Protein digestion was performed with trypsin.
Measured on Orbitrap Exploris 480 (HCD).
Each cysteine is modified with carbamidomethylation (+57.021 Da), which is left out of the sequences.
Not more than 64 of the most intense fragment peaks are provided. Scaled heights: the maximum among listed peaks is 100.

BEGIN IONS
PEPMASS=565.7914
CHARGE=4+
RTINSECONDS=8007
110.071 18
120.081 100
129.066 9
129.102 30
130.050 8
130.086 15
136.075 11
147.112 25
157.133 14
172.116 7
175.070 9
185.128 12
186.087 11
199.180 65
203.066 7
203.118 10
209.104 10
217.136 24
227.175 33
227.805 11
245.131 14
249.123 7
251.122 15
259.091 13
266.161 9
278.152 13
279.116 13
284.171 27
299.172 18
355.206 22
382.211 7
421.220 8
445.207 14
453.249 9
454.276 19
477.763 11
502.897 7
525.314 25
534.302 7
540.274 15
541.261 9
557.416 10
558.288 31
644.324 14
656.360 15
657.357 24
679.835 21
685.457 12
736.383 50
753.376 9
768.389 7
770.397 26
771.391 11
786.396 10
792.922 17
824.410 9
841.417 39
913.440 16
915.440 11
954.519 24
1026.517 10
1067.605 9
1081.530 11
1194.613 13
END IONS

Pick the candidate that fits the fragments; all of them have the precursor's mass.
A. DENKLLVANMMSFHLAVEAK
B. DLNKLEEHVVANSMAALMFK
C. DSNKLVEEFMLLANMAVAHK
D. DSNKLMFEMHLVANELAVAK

C: DSNKLVEEFMLLANMAVAHK. Match counts for b and y ions: 1 for A, 1 for B, 18 for C and 4 for D.

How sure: very high
Matched peaks: y1 (147.11), y2 (284.17), y3 (355.21), y4 (454.28), y5 (525.31), y6 (656.36), y7 (770.40), y8++ (421.22), y9 (954.52), y9++ (477.76), y10 (1067.61), y10++ (534.30), b2 (203.07), b4 (445.21), b5 (558.29), b6 (657.36), b7 (786.40), b8 (915.44), y1-H2O (129.10), y1-NH3 (130.09), y2-H2O (266.16), y7-NH3 (753.38), y8-NH3 (824.41), b5-H2O (540.27), b5-NH3 (541.26), b7-H2O (768.39), a2 (175.07), int(LA-CO) (157.13), int(LA) (185.13), int(AN) (186.09), int(LL-CO) (199.18), int(AH) (209.10), int(ML-CO) (217.14), int(LL) (227.18), int(ML) (245.13), int(FM-CO) (251.12), int(EE) (259.09), int(FM) (279.12), int(LAN) (299.17), imm H (110.07), imm F (120.08)